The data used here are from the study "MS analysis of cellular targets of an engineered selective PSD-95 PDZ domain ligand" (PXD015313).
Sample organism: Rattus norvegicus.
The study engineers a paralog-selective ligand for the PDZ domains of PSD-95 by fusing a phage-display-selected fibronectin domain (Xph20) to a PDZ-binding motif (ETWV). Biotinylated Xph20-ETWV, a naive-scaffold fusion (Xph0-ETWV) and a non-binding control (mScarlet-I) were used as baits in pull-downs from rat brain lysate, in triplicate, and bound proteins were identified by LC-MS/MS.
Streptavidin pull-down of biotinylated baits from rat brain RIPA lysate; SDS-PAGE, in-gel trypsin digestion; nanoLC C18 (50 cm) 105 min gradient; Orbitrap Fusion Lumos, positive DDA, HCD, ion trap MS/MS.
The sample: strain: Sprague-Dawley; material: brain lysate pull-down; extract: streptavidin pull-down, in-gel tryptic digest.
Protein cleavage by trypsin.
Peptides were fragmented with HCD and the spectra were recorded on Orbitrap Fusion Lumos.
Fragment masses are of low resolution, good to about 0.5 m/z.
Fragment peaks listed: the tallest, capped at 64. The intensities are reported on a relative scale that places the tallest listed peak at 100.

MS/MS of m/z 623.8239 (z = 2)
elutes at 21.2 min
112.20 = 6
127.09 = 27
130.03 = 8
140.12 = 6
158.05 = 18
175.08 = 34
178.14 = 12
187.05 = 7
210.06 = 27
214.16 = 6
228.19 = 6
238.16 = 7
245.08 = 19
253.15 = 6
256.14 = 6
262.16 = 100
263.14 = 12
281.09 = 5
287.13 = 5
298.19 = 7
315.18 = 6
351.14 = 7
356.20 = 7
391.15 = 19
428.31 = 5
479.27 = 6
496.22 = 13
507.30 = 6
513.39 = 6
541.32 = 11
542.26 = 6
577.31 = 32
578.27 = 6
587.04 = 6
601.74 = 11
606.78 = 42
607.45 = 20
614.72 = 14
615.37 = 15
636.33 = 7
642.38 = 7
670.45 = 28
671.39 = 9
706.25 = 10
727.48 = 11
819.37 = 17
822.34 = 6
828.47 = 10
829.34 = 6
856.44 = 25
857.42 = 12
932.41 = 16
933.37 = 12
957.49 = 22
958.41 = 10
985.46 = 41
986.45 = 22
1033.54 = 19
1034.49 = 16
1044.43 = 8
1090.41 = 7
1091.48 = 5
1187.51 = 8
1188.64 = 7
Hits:
1. (+57.02)-EKLNQEVSSR, probability 45%
2. EK(+57.02)LNQEVSSR, probability 30%
3. E(+57.02)KLNQEVSSR, probability 10%
Protein's organism: Rattus norvegicus
Measured neutral mass: 1245.633 Da
Annotated peaks under the best match:
112.20 = 6 = unknown
127.09 = 27 = unknown
130.03 = 8 = unknown
140.12 = 6 = unknown
158.05 = 18 = y1-17
175.08 = 34 = y1
178.14 = 12 = unknown
187.05 = 7 = b1
210.06 = 27 = unknown
214.16 = 6 = unknown
228.19 = 6 = unknown
238.16 = 7 = unknown
245.08 = 19 = y2-17
253.15 = 6 = unknown
256.14 = 6 = unknown
262.16 = 100 = y2
263.14 = 12 = unknown
281.09 = 5 = unknown
287.13 = 5 = a2
298.19 = 7 = b2-17
315.18 = 6 = b2
351.14 = 7 = unknown
356.20 = 7 = unknown
391.15 = 19 = unknown
428.31 = 5 = b3
479.27 = 6 = unknown
496.22 = 13 = unknown
507.30 = 6 = unknown
513.39 = 6 = unknown
541.32 = 11 = unknown
542.26 = 6 = b4
577.31 = 32 = y5
578.27 = 6 = y5 isotope
587.04 = 6 = unknown
601.74 = 11 = unknown
606.78 = 42 = unknown
607.45 = 20 = unknown
614.72 = 14 = parent-18^2+
615.37 = 15 = unknown
636.33 = 7 = unknown
642.38 = 7 = a5
670.45 = 28 = b5
671.39 = 9 = b5 isotope
706.25 = 10 = unknown
727.48 = 11 = unknown
819.37 = 17 = y7
822.34 = 6 = unknown
828.47 = 10 = unknown
829.34 = 6 = unknown
856.44 = 25 = unknown
857.42 = 12 = unknown
932.41 = 16 = y8
933.37 = 12 = y8 isotope
957.49 = 22 = a8
958.41 = 10 = unknown
985.46 = 41 = b8
986.45 = 22 = b8 isotope
1033.54 = 19 = unknown
1034.49 = 16 = unknown
1044.43 = 8 = unknown
1090.41 = 7 = unknown
1091.48 = 5 = unknown
1187.51 = 8 = unknown
1188.64 = 7 = unknown